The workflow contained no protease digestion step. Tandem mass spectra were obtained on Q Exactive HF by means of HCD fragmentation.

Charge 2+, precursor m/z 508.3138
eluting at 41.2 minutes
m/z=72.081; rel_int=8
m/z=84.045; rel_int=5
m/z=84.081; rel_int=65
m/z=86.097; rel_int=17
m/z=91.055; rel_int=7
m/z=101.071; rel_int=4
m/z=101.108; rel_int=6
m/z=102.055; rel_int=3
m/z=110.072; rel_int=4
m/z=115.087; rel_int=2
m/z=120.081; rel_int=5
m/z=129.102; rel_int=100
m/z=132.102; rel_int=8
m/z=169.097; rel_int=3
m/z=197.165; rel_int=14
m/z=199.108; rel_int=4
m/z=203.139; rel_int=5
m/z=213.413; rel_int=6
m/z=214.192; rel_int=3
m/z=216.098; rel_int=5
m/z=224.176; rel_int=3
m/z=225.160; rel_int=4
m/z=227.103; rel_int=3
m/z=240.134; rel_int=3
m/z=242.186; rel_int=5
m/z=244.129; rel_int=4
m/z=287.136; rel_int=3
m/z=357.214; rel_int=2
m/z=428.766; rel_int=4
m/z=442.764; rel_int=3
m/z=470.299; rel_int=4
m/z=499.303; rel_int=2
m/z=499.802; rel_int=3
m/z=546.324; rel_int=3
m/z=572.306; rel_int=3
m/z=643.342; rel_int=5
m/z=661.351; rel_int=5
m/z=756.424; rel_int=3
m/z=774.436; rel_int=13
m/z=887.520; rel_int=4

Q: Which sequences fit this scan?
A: KILDKSQAL
Reliability: 0.98

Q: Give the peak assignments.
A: 84.045 -> imm. Q-NH3 | 84.081 -> imm. K-NH3 | 86.097 -> imm. L/I | 101.071 -> imm. Q | 101.108 -> a1 | 132.102 -> y1 | 203.139 -> y2 | 214.192 -> a2 | 224.176 -> b2-H2O | 225.160 -> b2-NH3 | 242.186 -> b2 | 287.136 -> int(SQA) | 357.214 -> int(LDK) | 442.764 -> b8^2 | 470.299 -> b4 | 499.303 -> prec-H2O^2 | 499.802 -> prec-NH3^2 | 546.324 -> y5 | 643.342 -> y6-H2O | 661.351 -> y6 | 756.424 -> y7-H2O | 774.436 -> y7 | 887.520 -> y8

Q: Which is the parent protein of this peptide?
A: Zinc finger protein 639 (ZNF639, Q9UID6), residues 177 to 185.

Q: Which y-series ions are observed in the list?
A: y1, y2, y5, y6, y7 and y8.